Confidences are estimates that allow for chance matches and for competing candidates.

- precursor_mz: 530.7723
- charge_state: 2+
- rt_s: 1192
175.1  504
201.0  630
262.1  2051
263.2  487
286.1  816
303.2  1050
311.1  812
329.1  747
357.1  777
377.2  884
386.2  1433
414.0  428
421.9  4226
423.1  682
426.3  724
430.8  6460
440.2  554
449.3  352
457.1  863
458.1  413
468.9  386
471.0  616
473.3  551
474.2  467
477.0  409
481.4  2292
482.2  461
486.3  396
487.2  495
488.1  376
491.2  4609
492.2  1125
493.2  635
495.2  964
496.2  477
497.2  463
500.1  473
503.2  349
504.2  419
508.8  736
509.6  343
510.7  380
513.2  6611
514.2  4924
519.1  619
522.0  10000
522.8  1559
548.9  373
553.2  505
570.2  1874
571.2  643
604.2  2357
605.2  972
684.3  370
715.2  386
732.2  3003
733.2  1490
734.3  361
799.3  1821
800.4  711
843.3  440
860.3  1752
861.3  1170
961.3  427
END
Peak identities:
  175.1 y1
  262.1 y2
  377.2 y3
  491.2 y4
  604.2 y5
  732.2 y6
  860.3 y7
  430.8 y7(2+)
  961.3 y8
  481.4 y8(2+)
  201.0 b2
  329.1 b3
  457.1 b4
  570.2 b5
  684.3 b6
  799.3 b7
  715.2 y6-17
  843.3 y7-17
  311.1 b3-18
  440.2 b4-17
  553.2 b5-17
  522.0 precursor-18(2+)
  492.2 y4 M+1
  571.2 b5 M+1
  605.2 y5 M+1
  733.2 y6 M+1
  800.4 b7 M+1
  861.3 y7 M+1
Call: VTQQINDSR (prob. 99%)
Modifications: none; Elemental formula: C42H73N15O17; Precursor error: -0.8 ppm; Intensity explained: 58%; Observed mass: 1059.530 Da

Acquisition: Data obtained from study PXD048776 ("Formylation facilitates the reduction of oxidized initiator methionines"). The material is from Escherichia coli. Sample conditions: method: C18 nanoLC, Orbitrap Fusion Lumos, positive mode, DDA CID. enzyme=trypsin. Fragmentation was done with CID. Fragment masses are of low resolution, good to about 0.5 m/z.